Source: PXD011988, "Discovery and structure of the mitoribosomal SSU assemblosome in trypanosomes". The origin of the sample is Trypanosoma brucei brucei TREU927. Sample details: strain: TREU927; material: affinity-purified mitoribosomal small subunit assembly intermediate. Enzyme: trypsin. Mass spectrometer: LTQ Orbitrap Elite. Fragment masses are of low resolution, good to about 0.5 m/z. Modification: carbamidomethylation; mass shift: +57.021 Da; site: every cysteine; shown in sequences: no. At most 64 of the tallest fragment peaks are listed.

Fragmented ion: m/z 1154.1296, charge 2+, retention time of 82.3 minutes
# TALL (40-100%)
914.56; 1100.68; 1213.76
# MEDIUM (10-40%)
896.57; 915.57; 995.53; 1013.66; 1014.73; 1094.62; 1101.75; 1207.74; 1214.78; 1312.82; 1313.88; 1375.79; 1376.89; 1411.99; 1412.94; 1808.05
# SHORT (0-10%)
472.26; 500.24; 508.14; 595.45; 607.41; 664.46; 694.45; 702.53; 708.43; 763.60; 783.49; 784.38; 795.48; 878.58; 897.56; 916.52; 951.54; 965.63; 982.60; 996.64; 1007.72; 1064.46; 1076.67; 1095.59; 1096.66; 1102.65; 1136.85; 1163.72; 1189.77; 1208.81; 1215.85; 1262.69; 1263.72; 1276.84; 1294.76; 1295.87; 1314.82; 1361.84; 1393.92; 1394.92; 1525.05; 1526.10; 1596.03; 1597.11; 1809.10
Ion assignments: y6 (702.53) | y8 +PD (914.56) | y9 +V (1013.66) | y10 +S (1100.68) | y11 +L (1213.76) | y11 2+ (607.41) | y12 +V (1312.82) | y13 +V (1411.99) | y14 +I (1525.05) | y15 +A (1596.03) | y17 +PD (1808.05) | b5 (500.24) | b8 +PDA (783.49) | b10 +IV (995.53) | b11 +V (1094.62) | b12 +L (1207.74) | b13 +S (1294.76) | b7-H2O (694.45) | b9-H2O (878.58) | b11-H2O (1076.67) | b12-H2O (1189.77) | b13-H2O (1276.84) | b14-H2O (1375.79) | a5 (472.26) | b9 or y8-H2O (896.57) | y8 iso1 (915.57) | y9 iso1 (1014.73) | b11 iso1 (1095.59) | y10 iso1 (1101.75) | b12 iso1 (1208.81) | y11 iso1 (1214.78) | y12 iso1 (1313.88) | b14-H2O iso1 (1376.89) | y13 iso1 (1412.94) | y14 iso1 (1526.10) | y17 iso1 (1809.10)
Match: AEGIEPDAIVVLSVPDSLLVDR
Match probability: 90%
Other possibilities: none in contention
Modified residues: none | Molecular formula: C102H171N25O35 | Precursor error: +3.3 ppm | Cleavages seen: 10 of 21 | Protein: Adenylate kinase, putative (Tb10.70.5130, Q38BZ1) | Position in protein: 99-120 | Neutral mass: 2306.245 Da